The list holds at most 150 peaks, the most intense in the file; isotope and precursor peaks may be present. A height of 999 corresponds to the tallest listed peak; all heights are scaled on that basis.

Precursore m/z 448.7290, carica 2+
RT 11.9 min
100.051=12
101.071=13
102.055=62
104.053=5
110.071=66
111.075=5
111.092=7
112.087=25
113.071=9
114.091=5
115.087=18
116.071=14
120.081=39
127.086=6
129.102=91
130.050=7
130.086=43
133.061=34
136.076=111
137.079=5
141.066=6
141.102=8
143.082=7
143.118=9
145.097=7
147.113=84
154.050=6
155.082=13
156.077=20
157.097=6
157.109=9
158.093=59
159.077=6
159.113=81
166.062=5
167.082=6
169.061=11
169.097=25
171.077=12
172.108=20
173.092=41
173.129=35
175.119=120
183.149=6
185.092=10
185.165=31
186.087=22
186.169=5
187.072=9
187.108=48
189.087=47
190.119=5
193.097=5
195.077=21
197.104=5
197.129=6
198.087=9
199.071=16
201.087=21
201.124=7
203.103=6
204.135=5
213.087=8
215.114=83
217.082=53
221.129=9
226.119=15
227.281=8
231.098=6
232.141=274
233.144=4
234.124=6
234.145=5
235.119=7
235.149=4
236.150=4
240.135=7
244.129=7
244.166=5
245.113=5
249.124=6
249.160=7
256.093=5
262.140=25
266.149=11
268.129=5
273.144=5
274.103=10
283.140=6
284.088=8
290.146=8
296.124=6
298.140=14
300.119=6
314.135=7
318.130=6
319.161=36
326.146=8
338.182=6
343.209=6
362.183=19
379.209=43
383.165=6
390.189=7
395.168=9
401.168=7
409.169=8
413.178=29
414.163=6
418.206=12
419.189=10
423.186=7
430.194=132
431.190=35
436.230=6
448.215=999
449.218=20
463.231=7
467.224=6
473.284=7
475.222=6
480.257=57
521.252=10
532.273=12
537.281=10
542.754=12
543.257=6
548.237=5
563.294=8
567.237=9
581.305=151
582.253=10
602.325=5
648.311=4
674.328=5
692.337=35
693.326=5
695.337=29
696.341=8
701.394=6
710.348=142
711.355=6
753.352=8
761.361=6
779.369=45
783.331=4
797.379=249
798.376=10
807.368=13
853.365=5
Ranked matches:
1) VSETTFGR (0.99)
Mods: none
Formula: C38H61N11O14
Theoretical neutral mass: 895.4399 Da
Mass error: +3.9 ppm
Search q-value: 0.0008
Precursor neutral mass: 895.443 Da
Termini: one end was not made by the enzyme
Order not fixed by the main ion series: none
Fragment annotation: 102.055 immonium E, 112.087 immonium R-17, 120.081 immonium F, 157.109 y1-18, 158.093 y1-17, 159.113 a2, 169.097 b2-18, 175.119 y1, 185.092 int TT-18, 187.108 b2, 189.087 int SE-28, 199.071 int SE-18, 203.103 int TT, 213.087 int ET-18, 215.114 y2-17, 217.082 int SE, 221.129 int TF-28, 231.098 int ET, 232.141 y2, 233.144 y2 isotope, 249.124 int TF, 298.140 b3-18, 300.119 int SET-18, 318.130 int SET, 362.183 y3-17, 379.209 y3, 390.189 y7-18^2+, 463.231 y4-17, 480.257 y4, 563.294 y5-18, 581.305 y5, 692.337 y6-18, 693.326 y6-17, 710.348 y6, 711.355 y6 isotope, 779.369 y7-18, 797.379 y7, 798.376 y7 isotope

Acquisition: Cleaved with trypsin. Spectra were acquired by HCD fragmentation.